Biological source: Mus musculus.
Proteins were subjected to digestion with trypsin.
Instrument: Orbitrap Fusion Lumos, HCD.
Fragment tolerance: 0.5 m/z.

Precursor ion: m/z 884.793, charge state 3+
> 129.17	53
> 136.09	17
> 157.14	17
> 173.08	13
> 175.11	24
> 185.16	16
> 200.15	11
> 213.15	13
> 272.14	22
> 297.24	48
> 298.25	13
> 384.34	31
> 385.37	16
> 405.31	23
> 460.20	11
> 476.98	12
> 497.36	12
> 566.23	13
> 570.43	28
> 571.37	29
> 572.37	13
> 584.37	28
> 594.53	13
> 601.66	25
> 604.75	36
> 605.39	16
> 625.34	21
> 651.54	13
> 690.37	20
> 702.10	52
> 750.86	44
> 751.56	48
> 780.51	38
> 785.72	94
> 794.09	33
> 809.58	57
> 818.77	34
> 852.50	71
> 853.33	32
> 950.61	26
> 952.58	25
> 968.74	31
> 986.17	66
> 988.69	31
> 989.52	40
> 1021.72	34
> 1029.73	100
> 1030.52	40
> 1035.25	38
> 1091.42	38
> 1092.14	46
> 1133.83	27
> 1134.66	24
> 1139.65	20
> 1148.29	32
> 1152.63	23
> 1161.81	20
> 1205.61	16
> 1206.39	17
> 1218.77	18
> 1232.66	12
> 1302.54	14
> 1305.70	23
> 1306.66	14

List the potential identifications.
LSPAKSPSLSPSPPS[Phospho]PIEKTPLGER (95%)

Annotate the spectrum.
y1 (175.11); y5 (571.37); y10 (1139.65); y10++ (570.43); y13++ (750.86); y19++ (1035.25); y19+++ (690.37); b5 (497.36); b6 (584.37); b10 (968.74); b12 (1152.63); b13++ (625.34); y1-H2O (157.14); y12-H3PO4 (1305.70); y20-H3PO4++ (1029.73); y21-H2O++ (1133.83); b6-H2O (566.23); b10-H2O (950.61); a2 (173.08); y13-H3PO4++ or y12++ (702.10); y19-H3PO4++ or y18++ (986.17); parent-H3PO4+++ (852.50); y5 isotope (572.37)

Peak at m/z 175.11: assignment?
The ion y1 accounts for m/z 175.11: the last residue (R), charge 1+.